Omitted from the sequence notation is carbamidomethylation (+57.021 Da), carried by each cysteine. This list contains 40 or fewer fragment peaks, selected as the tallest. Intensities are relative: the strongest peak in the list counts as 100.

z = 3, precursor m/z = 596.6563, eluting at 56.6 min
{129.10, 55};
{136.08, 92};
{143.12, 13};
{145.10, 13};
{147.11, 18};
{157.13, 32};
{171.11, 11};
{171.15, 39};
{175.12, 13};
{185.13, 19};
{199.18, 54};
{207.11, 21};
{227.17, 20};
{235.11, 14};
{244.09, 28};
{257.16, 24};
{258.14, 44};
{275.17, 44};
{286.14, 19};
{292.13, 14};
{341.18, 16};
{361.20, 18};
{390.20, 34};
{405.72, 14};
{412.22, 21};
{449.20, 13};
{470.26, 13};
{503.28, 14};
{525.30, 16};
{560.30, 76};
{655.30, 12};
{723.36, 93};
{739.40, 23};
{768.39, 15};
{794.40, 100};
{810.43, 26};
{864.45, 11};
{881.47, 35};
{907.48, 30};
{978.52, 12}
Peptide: IINEPTAAAIAYGLDQK (0.99)
Elemental formula: C80H130N20O26
Calculated monoisotopic mass: 1786.9465 Da
Mass error: +0.3 ppm
Share of listed intensity explained: 89%
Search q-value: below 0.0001
Neutral mass: 1786.947 Da
Order not shown by the fragments: N3-E4, P5-A7
Peak assignments:
129.10  y1-H2O
136.08  imm Y
143.12  internal-GL-CO
147.11  y1
157.13  internal-AI-CO
171.11  internal-GL
185.13  internal-AI
199.18  a2
207.11  internal-AY-CO
227.17  b2
235.11  internal-AY
244.09  internal-NE
257.16  y2-H2O
258.14  y2-NH3
275.17  y2
286.14  internal-GLD
292.13  internal-AYG
341.18  internal-PTAA
390.20  y3
412.22  internal-PTAAA
449.20  internal-YGLD
470.26  b4
503.28  y4
525.30  internal-PTAAAI
560.30  y5
723.36  y6
739.40  b7
794.40  y7
810.43  b8
881.47  b9
907.48  y8
978.52  y9

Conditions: In terms of species, the sample is from Phaeodactylum tricornutum. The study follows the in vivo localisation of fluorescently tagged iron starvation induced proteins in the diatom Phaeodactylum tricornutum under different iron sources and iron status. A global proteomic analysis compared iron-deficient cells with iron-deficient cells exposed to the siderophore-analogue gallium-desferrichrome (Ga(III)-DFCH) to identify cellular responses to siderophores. Conditions of this sample: material: cells. Proteins were proteolysed with trypsin. Which instrument? Q Exactive Plus.